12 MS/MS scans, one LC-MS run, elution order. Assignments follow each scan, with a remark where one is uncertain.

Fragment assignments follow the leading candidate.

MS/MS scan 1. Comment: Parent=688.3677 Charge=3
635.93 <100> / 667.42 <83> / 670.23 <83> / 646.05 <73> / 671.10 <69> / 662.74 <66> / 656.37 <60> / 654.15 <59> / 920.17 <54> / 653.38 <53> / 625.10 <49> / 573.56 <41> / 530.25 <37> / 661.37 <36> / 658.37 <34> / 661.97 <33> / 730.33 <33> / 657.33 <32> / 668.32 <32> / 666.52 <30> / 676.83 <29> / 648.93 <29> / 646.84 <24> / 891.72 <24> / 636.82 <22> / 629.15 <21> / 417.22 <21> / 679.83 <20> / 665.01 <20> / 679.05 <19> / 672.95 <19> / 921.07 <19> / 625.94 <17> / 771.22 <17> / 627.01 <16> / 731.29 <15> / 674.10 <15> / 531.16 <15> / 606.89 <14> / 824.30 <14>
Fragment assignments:
mz,ion
656.37,y6
648.93,y12++
891.72,y17++
657.33,y6 13C
Best hit: [Carbamidomethyl]-SHAEDLGNLEGVKPAVLTR
Match confidence: speculative, 10%
Lower-ranked matches: SHAEDLGNLE[Carbamidomethyl]GVKPAVLTR [speculative, 10%]; SHAEDLGNLEGVK[Carbamidomethyl]PAVLTR [speculative, 5%]
Localization is not certain.

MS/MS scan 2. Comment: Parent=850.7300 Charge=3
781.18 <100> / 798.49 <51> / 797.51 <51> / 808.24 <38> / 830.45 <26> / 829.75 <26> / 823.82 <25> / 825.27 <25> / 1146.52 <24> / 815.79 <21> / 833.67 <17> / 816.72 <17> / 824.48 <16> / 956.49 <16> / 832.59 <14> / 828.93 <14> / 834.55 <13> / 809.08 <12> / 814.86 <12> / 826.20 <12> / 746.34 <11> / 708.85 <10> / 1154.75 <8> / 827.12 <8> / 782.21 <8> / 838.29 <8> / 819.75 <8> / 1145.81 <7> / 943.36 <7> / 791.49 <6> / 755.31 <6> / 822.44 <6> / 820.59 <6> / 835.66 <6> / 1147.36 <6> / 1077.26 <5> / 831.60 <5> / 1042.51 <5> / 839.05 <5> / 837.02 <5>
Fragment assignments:
mz,ion
755.31,y6
943.36,b8
1042.51,b9 +V
797.51,b7-NH3
Best hit: RVSETLQEVYSSDWDGH[Carbamidomethyl]EDLK
Match confidence: speculative, 20%
Lower-ranked matches: RVSETLQEVYSSDWDGHE[Carbamidomethyl]DLK [speculative, 5%]; RVSETLQEVYSSDWDGHED[Carbamidomethyl]LK [speculative, 5%]
Localization is not certain.

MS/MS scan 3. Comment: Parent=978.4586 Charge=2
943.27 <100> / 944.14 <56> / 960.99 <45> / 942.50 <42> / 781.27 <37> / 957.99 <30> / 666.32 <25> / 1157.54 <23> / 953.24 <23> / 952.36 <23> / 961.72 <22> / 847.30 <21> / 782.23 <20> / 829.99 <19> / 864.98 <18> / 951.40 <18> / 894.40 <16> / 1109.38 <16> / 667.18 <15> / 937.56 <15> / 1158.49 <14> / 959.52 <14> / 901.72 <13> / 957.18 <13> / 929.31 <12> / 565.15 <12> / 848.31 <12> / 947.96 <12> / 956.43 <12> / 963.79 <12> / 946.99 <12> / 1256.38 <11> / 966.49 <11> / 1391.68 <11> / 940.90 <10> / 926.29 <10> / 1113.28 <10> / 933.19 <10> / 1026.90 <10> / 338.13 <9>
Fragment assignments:
mz,ion
338.13,y2 +YR
565.15,y4 +NL
666.32,y5 +T
781.27,y6 +D
894.40,y7 +L
1109.38,y9 +QS
864.98,y14++
847.30,b7
1391.68,b12
1157.54,b10-H2O
782.23,y6 13C
848.31,b7 13C
Best hit: [Carbamidomethyl]-AVDDFNQQSLDTNLYR
Match confidence: speculative, 35%

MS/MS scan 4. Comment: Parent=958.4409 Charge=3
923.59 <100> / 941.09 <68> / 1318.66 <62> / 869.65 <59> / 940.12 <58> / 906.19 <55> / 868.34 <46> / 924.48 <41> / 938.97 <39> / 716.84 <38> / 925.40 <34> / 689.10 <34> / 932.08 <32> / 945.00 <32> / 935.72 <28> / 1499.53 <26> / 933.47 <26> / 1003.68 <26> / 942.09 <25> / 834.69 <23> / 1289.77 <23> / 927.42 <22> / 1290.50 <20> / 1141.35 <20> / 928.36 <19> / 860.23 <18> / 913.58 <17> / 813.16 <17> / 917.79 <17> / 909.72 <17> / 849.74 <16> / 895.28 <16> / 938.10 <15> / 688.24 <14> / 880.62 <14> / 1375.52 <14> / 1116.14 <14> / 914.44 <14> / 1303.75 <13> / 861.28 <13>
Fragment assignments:
mz,ion
868.34,y8
1375.52,y13
688.24,y13++
1289.77,y24++
860.23,y24+++
906.19,y25+++ +H
813.16,b7
1141.35,b10 +LTN
1003.68,b18++
945.00,b17-H2O++
Best hit: [Carbamidomethyl]-THSDSDILTNIEDPSSHVPEFSSSSK
Match confidence: speculative, 25%
Lower-ranked matches: TH[Carbamidomethyl]SDSDILTNIEDPSSHVPEFSSSSK [speculative, 5%]
Localization is not certain.

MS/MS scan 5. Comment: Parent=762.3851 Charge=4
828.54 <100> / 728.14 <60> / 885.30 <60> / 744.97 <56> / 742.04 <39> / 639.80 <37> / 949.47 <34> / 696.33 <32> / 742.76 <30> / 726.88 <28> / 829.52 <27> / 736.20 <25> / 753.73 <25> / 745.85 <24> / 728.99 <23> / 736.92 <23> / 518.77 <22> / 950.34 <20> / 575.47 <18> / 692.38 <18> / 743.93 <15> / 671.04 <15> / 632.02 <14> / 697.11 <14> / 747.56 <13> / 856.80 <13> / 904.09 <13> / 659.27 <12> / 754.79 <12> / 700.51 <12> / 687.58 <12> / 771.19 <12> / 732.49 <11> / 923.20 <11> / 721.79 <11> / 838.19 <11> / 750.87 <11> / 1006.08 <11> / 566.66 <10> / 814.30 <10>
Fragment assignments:
mz,ion
771.19,y14++
828.54,y15++ +N[Deamidated]
885.30,y16++ +I
949.47,y17++ +E
1006.08,y18++ +L
518.77,b10++
575.47,b11++ +L
639.80,b12++ +E
696.33,b13++ +I
744.97,b14-H2O++
Best hit: QGSLHVGDEILEIN[Deamidated]GTNVTNHSVDQLQK
Match confidence: speculative, 30%
Lower-ranked matches: QGSLHVGDEILEINGTNVTNHSVDQLQ[Deamidated]K [speculative, 15%]; QGSLHVGDEILEINGTNVTNHSVDQ[Deamidated]LQK [speculative, 15%]; QGSLHVGDEILEINGTN[Deamidated]VTNHSVDQLQK [speculative, 15%]
Localization is not certain.

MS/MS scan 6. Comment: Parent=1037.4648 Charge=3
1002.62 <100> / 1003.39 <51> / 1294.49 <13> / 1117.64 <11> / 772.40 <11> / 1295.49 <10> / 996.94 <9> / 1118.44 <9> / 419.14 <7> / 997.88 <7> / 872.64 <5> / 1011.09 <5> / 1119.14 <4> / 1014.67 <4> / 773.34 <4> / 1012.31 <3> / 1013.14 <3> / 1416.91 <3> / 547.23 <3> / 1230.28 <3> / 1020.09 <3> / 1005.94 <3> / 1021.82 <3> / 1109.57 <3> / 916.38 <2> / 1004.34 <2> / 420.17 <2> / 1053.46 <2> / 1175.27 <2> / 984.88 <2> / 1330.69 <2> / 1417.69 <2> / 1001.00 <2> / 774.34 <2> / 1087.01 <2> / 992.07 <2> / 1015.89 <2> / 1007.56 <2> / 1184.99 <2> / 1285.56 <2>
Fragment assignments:
mz,ion
419.14,y3 +PFR
547.23,y4 +Q
772.40,y7 +PGA
420.17,y3 13C
773.34,y7 13C
Best hit: [Carbamidomethyl]-QC[Carbamidomethyl]MGAVTLNPAADSFDISC[Carbamidomethyl]NEPGAQPFR
Match confidence: speculative, 30%
Lower-ranked matches: QC[Carbamidomethyl]MGAVTLNPAADSFD[Carbamidomethyl]ISC[Carbamidomethyl]NEPGAQPFR [speculative, 5%]
Localization is not certain.

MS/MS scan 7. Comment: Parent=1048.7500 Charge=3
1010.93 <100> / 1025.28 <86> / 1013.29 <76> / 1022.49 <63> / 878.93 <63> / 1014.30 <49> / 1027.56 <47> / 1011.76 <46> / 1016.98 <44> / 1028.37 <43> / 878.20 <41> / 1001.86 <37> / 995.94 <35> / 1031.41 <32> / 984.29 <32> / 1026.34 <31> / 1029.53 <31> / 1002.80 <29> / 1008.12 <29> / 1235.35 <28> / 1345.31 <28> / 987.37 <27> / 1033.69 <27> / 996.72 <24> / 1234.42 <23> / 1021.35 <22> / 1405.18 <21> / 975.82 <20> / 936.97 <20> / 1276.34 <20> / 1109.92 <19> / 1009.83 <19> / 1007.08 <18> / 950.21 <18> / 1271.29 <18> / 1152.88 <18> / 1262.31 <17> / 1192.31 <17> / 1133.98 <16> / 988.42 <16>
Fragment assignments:
mz,ion
1025.28,y9
1405.18,y24++
1010.93,b16++
1152.88,b19++ +VAN
1234.42,b20++ +Y
975.82,b15++ or y25+++
1026.34,y9 13C
Best hit: [Carbamidomethyl]-YDVC[Carbamidomethyl]SC[Carbamidomethyl]SDSRDC[Carbamidomethyl]LC[Carbamidomethyl]NAVANYAAEC[Carbamidomethyl]AR
Match confidence: speculative, 35%

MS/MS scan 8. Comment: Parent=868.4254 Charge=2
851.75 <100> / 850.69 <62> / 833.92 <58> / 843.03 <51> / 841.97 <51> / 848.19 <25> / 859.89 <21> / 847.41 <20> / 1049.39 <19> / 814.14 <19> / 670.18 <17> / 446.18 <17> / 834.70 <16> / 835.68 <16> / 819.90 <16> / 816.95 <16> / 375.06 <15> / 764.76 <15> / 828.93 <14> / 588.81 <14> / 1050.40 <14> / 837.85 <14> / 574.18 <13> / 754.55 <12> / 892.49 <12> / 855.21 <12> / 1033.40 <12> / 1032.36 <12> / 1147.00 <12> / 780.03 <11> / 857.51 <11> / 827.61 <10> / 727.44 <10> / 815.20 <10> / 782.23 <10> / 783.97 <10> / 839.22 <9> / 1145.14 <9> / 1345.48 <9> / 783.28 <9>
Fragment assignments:
mz,ion
375.06,y3 +AER
670.18,b5-NH3
446.18,y4 or b3
574.18,b4 or y5
1032.36,b8-NH3 or y9-NH3
1049.39,y9 or b8
Best hit: [Carbamidomethyl]-QMEQISQFLQAAER
Match confidence: speculative, 35%

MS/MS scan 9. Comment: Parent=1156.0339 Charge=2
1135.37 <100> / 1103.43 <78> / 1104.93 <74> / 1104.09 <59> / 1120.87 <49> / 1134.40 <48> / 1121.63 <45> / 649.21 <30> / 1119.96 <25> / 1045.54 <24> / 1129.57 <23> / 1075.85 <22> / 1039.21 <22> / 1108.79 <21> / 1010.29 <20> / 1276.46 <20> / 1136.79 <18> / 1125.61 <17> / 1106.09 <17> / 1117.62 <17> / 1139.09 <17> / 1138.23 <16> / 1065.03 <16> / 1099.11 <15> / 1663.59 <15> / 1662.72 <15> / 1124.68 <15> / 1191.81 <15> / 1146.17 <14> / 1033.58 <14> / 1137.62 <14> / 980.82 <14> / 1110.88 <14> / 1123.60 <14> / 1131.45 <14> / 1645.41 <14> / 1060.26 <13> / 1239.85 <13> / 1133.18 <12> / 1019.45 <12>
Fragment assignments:
mz,ion
649.21,y5
1065.03,y9
1033.58,y17++
1099.11,b9
1645.41,b14-NH3
Best hit: [Carbamidomethyl]-TSFYMGLNQFSDLTPEEFK
Match confidence: speculative, 30%
Lower-ranked matches: PYEC[Carbamidomethyl]VEC[Carbamidomethyl]GKAFNRSSHLTR [speculative, 15%]
The fragments do not clearly separate these candidates.

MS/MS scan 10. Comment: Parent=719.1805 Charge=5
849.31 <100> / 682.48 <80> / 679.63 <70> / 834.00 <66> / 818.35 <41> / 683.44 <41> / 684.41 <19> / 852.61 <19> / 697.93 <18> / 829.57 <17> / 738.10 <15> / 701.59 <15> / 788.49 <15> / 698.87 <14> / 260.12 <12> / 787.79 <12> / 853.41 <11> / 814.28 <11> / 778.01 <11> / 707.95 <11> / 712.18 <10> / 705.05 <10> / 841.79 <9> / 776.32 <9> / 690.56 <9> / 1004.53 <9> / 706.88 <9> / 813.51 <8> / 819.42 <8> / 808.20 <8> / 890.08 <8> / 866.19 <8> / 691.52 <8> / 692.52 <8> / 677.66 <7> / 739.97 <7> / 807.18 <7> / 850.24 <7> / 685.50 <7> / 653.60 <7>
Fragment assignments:
mz,ion
260.12,y2 +LK
739.97,y13++
788.49,y20+++
807.18,y21+++ +G
818.35,b14++
776.32,b20+++
Best hit: ALHYGREC[Carbamidomethyl]AN[Deamidated]GYLELLDHVLLTLQKPNPDLK
Match confidence: tentative, 60%
Lower-ranked matches: ALHYGREC[Carbamidomethyl]ANGYLELLDHVLLTLQKPNPDLK selected as M+1 [speculative, 10%]; ALHYGR[Deamidated]EC[Carbamidomethyl]ANGYLELLDHVLLTLQKPNPDLK [speculative, 5%]

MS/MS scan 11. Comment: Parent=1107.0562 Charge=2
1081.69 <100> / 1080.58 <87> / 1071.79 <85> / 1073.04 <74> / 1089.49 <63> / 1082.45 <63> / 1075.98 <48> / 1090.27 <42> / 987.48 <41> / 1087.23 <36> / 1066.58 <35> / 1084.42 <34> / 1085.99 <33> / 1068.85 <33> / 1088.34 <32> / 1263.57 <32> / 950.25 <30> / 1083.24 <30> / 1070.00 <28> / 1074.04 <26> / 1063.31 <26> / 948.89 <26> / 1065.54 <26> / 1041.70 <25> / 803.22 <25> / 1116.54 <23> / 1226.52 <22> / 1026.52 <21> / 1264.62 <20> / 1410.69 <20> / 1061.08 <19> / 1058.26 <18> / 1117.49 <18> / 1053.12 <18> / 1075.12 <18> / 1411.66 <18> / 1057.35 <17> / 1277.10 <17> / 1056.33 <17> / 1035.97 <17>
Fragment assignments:
mz,ion
987.48,y9
1116.54,y10 +E
1263.57,y11 +F
1410.69,y12 +F
948.89,y17++
803.22,b7
950.25,b8 +F
1226.52,b10 +FE
1117.49,y10 13C
1264.62,y11 13C
1411.66,y12 13C
Best hit: [Carbamidomethyl]-C[Carbamidomethyl]VEQTGAFFEPTLAALFVR
Match confidence: speculative, 35%

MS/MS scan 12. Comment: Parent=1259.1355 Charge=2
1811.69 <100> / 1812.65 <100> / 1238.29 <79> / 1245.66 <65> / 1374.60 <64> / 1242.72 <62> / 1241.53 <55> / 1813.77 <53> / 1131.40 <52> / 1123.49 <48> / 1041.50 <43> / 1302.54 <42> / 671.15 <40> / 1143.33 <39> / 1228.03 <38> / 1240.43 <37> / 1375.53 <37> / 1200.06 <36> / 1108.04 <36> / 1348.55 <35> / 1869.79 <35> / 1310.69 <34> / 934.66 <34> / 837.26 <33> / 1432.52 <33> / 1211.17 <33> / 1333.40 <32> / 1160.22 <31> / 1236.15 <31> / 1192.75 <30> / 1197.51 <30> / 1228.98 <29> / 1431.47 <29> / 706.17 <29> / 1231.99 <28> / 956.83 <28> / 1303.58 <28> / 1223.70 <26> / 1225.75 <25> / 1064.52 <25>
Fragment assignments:
mz,ion
837.26,y7
1245.66,y11
1374.60,y12 +E
1811.69,y17
956.83,y18++ +T
706.17,b6
1143.33,b11
1375.53,y12 13C
1812.65,y17 13C
Best hit: [Carbamidomethyl]-GDDFLTPAGLVEPLVVDFGNAWK
Match confidence: speculative, 35%

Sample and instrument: The protease here was trypsin. How were the ions fragmented? By CID. Expect fragment mass errors of up to 0.5 m/z.